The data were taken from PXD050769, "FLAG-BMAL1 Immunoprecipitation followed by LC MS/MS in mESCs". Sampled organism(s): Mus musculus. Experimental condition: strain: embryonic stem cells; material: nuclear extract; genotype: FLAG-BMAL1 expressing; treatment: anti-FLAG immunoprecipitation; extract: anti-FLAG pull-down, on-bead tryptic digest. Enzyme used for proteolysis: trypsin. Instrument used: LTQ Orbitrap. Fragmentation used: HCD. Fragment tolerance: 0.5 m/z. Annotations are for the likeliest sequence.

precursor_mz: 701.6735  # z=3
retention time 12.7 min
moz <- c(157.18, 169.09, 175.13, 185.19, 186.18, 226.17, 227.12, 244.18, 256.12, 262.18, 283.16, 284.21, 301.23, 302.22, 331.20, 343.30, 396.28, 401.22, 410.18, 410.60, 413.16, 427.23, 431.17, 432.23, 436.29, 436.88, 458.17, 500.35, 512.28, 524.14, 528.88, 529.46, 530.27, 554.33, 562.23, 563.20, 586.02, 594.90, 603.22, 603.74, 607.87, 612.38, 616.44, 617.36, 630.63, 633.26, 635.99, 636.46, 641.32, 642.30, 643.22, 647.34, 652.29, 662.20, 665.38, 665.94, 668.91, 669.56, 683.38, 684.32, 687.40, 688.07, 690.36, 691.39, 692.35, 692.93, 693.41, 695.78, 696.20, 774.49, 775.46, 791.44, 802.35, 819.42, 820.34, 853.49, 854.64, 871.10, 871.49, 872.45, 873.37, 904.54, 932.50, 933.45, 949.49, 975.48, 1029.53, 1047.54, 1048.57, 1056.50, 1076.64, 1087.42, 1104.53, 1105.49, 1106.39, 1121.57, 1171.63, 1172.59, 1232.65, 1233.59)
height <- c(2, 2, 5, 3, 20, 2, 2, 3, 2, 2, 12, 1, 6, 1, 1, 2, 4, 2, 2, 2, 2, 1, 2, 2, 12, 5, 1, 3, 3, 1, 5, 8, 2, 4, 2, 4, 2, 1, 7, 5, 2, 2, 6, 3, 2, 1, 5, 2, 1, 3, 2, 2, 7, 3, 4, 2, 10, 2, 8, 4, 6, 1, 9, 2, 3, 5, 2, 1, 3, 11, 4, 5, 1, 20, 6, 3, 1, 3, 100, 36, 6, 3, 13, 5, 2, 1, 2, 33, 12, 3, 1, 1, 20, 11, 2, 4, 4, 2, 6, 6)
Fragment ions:
y1: 175.13
b2: 244.18
y8 2+: 436.29
y9 2+: 500.35
y4-NH3: 512.28
y10 2+: 528.88
y5: 616.44
y5 iso1: 617.36
b13 2+: 665.38
y6: 687.40
b7: 690.36
b7 iso1: 691.39
y7: 774.49
y7 iso1: 775.46
a8: 791.44
b8: 819.42
b8 iso1: 820.34
y8-H2O: 853.49
y8-H2O iso1: 854.64
y8: 871.49
y8 iso1: 872.45
a9: 904.54
b9: 932.50
b9 iso1: 933.45
b10: 1047.54
b10 iso1: 1048.57
y10: 1056.50
b11: 1104.53
b11 iso1: 1105.49
y11: 1171.63
y11 iso1: 1172.59
b12: 1232.65
b12 iso1: 1233.59
Top hit: SRSGSSQELDGKPSASPQER (prob. 99%)
Mods: none; Chemical formula: C83H139N29O35; Calculated monoisotopic mass: 2101.9988 Da; Precursor mass error: -0.1 ppm; Backbone bonds with an ion: 11 of 19; Species: Mus musculus; Precursor neutral mass: 2101.999 Da; Residues whose order the peaks leave open: S1-R2, S3-Q7, S16-E19